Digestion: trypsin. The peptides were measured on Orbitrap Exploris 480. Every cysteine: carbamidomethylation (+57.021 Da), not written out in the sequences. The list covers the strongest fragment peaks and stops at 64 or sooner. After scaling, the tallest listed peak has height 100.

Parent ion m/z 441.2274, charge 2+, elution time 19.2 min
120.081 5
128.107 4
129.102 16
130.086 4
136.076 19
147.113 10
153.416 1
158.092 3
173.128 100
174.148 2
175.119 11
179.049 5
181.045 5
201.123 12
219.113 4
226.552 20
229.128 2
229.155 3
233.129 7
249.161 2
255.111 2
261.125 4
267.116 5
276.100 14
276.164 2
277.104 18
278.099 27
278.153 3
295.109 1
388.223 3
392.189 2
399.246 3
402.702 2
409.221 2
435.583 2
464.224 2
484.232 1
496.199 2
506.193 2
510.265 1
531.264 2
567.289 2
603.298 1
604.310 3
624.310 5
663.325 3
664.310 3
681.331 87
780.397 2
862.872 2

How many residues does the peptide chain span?
9 amino acid residues.

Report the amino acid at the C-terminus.
Arginine, written R.

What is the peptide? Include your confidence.
SIGGGTYAR 99%

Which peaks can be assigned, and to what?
{"imm. Y": 136.076, "y1-17": 158.092, "a2": 173.128, "y1": 175.119, "b2": 201.123, "y2-17": 229.128, "y3-17": 392.189, "y3": 409.221, "y4": 510.265, "y5": 567.289, "y6": 624.310, "y7-18": 663.325, "y7-17": 664.310, "y7": 681.331}

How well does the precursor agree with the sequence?
0.0 ppm, based on a calculated m/z of 441.2274.

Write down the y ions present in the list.
y1, y3, y4, y5, y6 and y7.

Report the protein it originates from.
Dipeptidase PepV (CBS1_03645, A0ABX5QR39), residues 407 to 415.